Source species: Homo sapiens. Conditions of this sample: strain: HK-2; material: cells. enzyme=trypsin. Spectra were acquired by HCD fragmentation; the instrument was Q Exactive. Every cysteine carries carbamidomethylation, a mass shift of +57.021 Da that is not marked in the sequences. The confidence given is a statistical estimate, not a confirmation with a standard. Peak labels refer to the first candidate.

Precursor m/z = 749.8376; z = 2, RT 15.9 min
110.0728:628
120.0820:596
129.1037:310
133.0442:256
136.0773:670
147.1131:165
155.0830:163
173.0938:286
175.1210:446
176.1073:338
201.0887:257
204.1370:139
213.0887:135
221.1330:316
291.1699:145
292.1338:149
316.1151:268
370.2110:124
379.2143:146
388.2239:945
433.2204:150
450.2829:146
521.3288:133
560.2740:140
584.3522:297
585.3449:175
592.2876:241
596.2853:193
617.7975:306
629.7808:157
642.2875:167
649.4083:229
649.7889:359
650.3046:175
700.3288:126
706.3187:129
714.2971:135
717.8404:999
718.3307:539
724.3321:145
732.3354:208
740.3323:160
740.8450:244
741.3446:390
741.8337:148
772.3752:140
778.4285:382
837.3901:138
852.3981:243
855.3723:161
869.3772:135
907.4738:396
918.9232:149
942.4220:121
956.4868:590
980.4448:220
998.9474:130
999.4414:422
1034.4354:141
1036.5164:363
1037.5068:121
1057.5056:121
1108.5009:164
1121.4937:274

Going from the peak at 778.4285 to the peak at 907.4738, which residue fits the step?
The step is 129.0453; glutamate (E) has residue mass 129.0426 and matches it.

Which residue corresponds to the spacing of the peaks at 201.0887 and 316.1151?
The distance between the peaks is 115.0264, which fits the residue mass of aspartate (D), 115.0269.

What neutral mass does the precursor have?
1497.661 Da [(m/z − 1.00728) × 2].

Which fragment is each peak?
- 120.0820: imm(F)
- 173.0938: a2
- 175.1210: y1
- 201.0887: b2
- 316.1151: b3
- 450.2829: y3
- 521.3288: y4
- 592.2876: y9++
- 617.7975: y10-CH4SO++
- 649.7889: y10++
- 714.2971: y11++
- 717.8404: prec-CH4SO++
- 778.4285: y6
- 907.4738: y7
- 1036.5164: y8

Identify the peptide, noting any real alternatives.
1) AEDM[+15.9949]EEEQAFKR (99%)

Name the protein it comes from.
Heterogeneous nuclear ribonucleoprotein K (HNRNPK, P61978), residues 24 to 35.

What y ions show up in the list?
y1, y3, y4, y6, y7, y8, y9, y10 and y11.